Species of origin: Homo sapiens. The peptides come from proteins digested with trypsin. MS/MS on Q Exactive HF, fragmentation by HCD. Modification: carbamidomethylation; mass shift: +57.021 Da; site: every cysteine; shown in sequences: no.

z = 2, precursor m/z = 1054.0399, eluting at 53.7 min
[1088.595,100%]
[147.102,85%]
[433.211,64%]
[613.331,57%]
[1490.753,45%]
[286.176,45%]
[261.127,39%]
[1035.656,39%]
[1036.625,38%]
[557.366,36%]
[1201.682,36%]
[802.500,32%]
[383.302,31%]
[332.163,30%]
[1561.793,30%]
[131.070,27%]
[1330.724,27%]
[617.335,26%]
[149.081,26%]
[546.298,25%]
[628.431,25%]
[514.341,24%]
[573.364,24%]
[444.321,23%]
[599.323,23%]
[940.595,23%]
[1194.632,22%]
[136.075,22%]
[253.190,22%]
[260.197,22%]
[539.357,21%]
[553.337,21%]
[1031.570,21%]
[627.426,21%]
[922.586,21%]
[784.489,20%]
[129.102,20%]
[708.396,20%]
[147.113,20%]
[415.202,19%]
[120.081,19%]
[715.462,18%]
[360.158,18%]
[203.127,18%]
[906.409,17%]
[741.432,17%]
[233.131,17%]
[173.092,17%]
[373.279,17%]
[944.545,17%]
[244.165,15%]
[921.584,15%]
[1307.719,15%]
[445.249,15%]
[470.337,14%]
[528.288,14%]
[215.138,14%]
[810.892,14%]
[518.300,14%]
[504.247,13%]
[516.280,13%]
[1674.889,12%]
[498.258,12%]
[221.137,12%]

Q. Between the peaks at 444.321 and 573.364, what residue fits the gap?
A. A residue mass of 129.043, that of glutamate (E), matches the observed gap of 129.043.

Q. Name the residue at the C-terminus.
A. Residue: lysine (K).

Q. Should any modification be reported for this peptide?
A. Yes, it is modified: oxidation on M4.

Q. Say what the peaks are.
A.
- 1088.595: y11
- 433.211: b4
- 1490.753: y14
- 286.176: b3
- 1201.682: y12
- 332.163: internal ALM(+15.99)
- 1561.793: y15
- 1330.724: y13
- 617.335: b6
- 546.298: b5
- 573.364: y5
- 444.321: y4
- 599.323: b6-H2O
- 260.197: y2
- 553.337: b6-CH4SO
- 1031.570: y10
- 129.102: y1-H2O
- 147.113: y1
- 415.202: b4-H2O
- 906.409: b8
- 173.092: b2
- 373.279: y3
- 944.545: y9
- 445.249: internal ALM(+15.99)L
- 528.288: b5-H2O
- 518.300: a5
- 1674.889: y16

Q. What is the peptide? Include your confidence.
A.
#1 TALM(+15.99)LACEIGSSNAVEALIK: 99%

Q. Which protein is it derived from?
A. Ankycorbin (RAI14, Q9P0K7), residues 187 to 206.

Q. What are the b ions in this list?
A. b2, b3, b4, b5, b6 and b8.

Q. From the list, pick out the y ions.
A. y1, y2, y3, y4, y5, y9, y10, y11, y12, y13, y14, y15 and y16.